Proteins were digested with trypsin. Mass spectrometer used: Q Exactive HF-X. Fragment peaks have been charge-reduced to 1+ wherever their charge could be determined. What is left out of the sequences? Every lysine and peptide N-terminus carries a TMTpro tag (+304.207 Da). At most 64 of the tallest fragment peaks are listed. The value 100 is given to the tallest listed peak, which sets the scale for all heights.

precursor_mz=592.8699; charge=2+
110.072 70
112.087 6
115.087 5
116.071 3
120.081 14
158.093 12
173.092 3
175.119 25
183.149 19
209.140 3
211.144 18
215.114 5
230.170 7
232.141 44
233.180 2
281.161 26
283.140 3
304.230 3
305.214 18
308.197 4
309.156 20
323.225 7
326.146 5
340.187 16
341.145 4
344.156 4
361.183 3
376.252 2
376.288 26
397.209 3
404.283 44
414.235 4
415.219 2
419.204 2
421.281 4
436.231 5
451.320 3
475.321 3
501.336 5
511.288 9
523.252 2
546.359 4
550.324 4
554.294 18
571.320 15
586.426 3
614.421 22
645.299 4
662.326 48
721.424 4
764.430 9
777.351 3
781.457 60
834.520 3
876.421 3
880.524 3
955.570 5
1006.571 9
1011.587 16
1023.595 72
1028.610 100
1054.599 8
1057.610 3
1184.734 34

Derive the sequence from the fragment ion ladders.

Neutral precursor mass: 1183.725 Da, from m/z 592.8699 at charge 2+.

Take water plus a proton (19.018) as the start and read the y series from the C-terminus:
y1 175.119: +156.101 = R
y2 232.141: +57.022 = G
y3 361.183: +129.042 = E
y5 571.320: +210.137 = maybe L/I + P; order not shown
y7 781.457: +210.137 = maybe L/I + P; order not shown
Subtract the last y ion from the whole peptide (MH+): 403.28 = V with the terminal +304.21

The b ions, taken from the N-terminus, build up from a proton (1.007):
b1 404.283: +403.276 = V with the terminal +304.21
b2 501.336: +97.053 = P
b3 614.421: +113.085 = L/I

Putting the steps together: VPL<210.137>EGR. This is not a full sequence. Each L may be isoleucine.

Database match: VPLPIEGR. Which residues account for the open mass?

210.137 Da is PI, whose residues add up to 210.137.
Peptide mass: 1183.725 Da (calculated).

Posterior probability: 99%
Matched peaks: 175.12 -> y1, 232.14 -> y2, 361.18 -> y3, 571.32 -> y5, 781.46 -> y7, 404.28 -> b1, 501.34 -> b2, 614.42 -> b3, 158.09 -> y1-NH3, 215.11 -> y2-NH3, 344.16 -> y3-NH3, 554.29 -> y5-NH3, 764.43 -> y7-NH3, 376.29 -> a1, 586.43 -> a3, 1184.73 -> precursor, 308.20 -> internal-PLP, 340.19 -> internal-PIE, 397.21 -> internal-PIEG, 421.28 -> internal-PLPI, 550.32 -> internal-PLPIE, 112.09 -> immonium R-NH3, 305.21 -> whole tag